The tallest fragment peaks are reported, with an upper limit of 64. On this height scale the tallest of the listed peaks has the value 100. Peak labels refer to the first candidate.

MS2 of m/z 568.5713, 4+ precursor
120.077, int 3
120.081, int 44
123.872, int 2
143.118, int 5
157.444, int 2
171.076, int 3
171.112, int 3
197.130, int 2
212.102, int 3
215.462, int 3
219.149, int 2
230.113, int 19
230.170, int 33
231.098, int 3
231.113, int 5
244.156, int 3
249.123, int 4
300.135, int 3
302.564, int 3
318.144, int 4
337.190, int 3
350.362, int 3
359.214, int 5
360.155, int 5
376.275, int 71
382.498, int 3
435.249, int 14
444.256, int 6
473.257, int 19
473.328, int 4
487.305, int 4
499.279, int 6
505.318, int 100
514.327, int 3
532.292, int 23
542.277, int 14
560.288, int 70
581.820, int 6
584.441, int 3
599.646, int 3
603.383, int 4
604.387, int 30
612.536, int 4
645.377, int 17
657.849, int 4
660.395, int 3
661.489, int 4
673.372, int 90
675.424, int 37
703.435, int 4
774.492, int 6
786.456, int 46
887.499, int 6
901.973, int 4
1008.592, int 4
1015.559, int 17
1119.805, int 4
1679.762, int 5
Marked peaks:
| m/z | ion |
|---|---|
| 120.08 | imm(F) |
| 143.12 | int. VA-CO |
| 171.11 | int. VA |
| 212.10 | int. TQ-H2O |
| 230.11 | int. TQ |
| 230.17 | tag ion |
| 231.11 | int. FT-H2O |
| 244.16 | y2-H2O(2+) |
| 249.12 | int. FT |
| 359.21 | b1 |
| 376.28 | y1 |
| 473.26 | b2 |
| 487.31 | y2-H2O |
| 505.32 | y2 |
| 532.29 | a3 |
| 542.28 | b3-H2O |
| 560.29 | b3 |
| 604.39 | y3 |
| 645.38 | a4 |
| 673.37 | b4 |
| 675.42 | y4 |
| 774.49 | y5 |
| 786.46 | b5 |
| 887.50 | b6 |
| 1008.59 | y7 |
| 1015.56 | b7 |
Best candidate: [TMT6plex]-ENSLITQFTSFVAVEK[TMT6plex] (high, 99%)
PTMs: a TMT 6/10/11-plex tag on the N-terminus and a TMT 6/10/11-plex tag on K16 | Molecular formula: C98[13C]8H169N21[15N]2O31 | Calculated mass: 2270.2564 Da | Precursor mass error: -0.1 ppm | Backbone bonds with an ion: 13 of 15 | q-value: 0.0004 | Protein's organism: Homo sapiens | Neutral mass: 2270.256 Da

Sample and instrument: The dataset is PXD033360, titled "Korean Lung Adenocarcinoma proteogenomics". Origin (species): Homo sapiens. Recorded for this sample: material: lung tissue; clinical group: never-smoker lung adenocarcinoma without EGFR or ALK alteration; extract: tryptic peptides, high-pH reversed-phase fraction, global proteome; fraction: 14. Proteolysis was carried out with trypsin. Acquired on Q Exactive with HCD.